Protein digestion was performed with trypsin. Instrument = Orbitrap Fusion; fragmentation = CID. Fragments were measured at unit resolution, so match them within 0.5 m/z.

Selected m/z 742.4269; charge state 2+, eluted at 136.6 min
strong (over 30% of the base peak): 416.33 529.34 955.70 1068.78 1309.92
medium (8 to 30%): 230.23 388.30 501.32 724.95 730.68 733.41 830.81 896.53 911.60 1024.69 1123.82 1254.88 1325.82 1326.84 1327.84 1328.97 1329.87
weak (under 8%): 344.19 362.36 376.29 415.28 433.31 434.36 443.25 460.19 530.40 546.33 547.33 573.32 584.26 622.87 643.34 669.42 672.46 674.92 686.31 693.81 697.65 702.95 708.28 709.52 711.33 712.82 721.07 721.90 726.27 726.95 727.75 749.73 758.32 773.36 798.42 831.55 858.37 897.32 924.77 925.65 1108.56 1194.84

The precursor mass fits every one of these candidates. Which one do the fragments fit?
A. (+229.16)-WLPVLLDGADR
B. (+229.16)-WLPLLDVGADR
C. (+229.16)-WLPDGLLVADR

(+229.16)-WLPDGLLVADR, option C. How many b and y ions does each candidate match? 8 for A, 8 for B and 15 for C.

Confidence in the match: almost certain
Labelled peaks: [(460.19, "y(4)"), (573.32, "y(5)"), (955.70, "y(9)"), (1068.78, "y(10)"), (416.33, "b(1)"), (529.34, "b(2)"), (798.42, "b(5)"), (911.60, "b(6)"), (1024.69, "b(7)"), (1123.82, "b(8)"), (1194.84, "b(9)"), (1309.92, "b(10)"), (443.25, "y(4)-NH3"), (669.42, "y(6)-NH3"), (388.30, "a(1)"), (501.32, "a(2)"), (733.41, "parent-H2O²⁺"), (530.40, "b(2)+i")]